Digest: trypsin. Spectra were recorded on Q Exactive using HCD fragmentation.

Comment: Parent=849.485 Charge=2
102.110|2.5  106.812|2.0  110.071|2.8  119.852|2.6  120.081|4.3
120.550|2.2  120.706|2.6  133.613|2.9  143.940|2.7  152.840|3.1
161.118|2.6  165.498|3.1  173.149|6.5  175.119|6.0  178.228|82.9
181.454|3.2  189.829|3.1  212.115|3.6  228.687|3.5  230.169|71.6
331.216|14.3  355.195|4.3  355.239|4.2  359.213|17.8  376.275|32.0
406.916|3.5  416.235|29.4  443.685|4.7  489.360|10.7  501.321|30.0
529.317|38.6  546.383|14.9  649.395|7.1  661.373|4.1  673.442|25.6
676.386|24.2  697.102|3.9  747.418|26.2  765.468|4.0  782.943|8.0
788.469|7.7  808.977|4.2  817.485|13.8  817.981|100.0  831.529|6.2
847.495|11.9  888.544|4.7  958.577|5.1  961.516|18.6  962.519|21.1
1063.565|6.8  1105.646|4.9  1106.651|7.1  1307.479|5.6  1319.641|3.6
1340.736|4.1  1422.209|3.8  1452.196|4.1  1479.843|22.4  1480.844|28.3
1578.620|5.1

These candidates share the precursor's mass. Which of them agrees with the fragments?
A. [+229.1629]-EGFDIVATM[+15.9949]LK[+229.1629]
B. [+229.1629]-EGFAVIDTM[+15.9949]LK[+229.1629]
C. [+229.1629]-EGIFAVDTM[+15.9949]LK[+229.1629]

(C)
Matched ions (b and y): 5 for A, 5 for B and 8 for C.

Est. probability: 99%
Fragment matches:
| m/z | ion |
|---|---|
| 120.081 | imm. F |
| 230.169 | tag ion |
| 331.216 | a1 |
| 359.213 | b1 |
| 376.275 | y1 |
| 416.235 | b2 |
| 489.360 | y2 |
| 501.321 | a3 |
| 529.317 | b3 |
| 661.373 | y10-H2O 2+ |
| 673.442 | y4-CH4SO |
| 676.386 | b4 |
| 747.418 | b5 |
| 788.469 | y5-CH4SO |
| 817.485 | prec-CH4SO 2+ |
| 958.577 | y7-CH4SO |
| 961.516 | b7 |
| 962.519 | b7 iso1 |
| 1105.646 | y8-CH4SO |